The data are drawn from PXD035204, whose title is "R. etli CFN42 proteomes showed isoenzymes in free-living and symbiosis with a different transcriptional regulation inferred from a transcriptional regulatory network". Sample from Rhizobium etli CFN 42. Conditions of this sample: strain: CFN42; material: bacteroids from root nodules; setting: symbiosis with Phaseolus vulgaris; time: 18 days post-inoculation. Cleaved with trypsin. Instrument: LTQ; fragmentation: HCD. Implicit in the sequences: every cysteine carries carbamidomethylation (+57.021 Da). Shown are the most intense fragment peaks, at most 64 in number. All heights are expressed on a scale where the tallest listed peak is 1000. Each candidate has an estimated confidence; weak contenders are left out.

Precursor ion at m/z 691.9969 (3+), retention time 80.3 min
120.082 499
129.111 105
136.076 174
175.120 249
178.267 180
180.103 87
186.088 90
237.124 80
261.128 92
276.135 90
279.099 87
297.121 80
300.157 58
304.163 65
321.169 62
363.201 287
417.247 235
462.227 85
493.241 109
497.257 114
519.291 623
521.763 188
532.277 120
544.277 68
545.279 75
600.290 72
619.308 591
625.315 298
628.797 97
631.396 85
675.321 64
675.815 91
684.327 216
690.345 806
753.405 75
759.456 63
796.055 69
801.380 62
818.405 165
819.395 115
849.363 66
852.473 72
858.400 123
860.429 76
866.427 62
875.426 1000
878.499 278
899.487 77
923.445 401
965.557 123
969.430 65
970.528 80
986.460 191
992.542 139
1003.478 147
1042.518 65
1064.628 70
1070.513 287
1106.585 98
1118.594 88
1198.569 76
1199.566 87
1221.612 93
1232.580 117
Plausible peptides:
* IM(ox)VHQPSGGFQGQASDIER at M+1 (0.60)
* IM(ox)VHQPSGGFQ(deam)GQASDIER (0.30)
The 1 Da shift has two readings: isotope or deamidation.
Protein: ATP-dependent Clp protease proteolytic subunit 2 (clpP2, Q2K9U7)
Residues: 128-146
Protein's organism: Rhizobium etli
What each peak is under the best match:
m/z 175.120: y1
m/z 304.163: y2
m/z 417.247: y3
m/z 532.277: y4
m/z 619.308: y5
m/z 690.345: y6
m/z 818.405: y7
m/z 875.426: y8
m/z 1003.478: y9
m/z 261.128: b2
m/z 497.257: b4
m/z 625.315: b5
m/z 866.427: b8
m/z 923.445: b9
m/z 462.227: b9++
m/z 1070.513: b10
m/z 1198.569: b11
m/z 801.380: y7-NH3
m/z 858.400: y8-NH3
m/z 986.460: y9-NH3
m/z 493.241: y9-H2O++
m/z 1042.518: a10
m/z 186.088: QG internal
m/z 276.135: FQ internal
m/z 120.082: imm F
m/z 1199.566: b11 isotope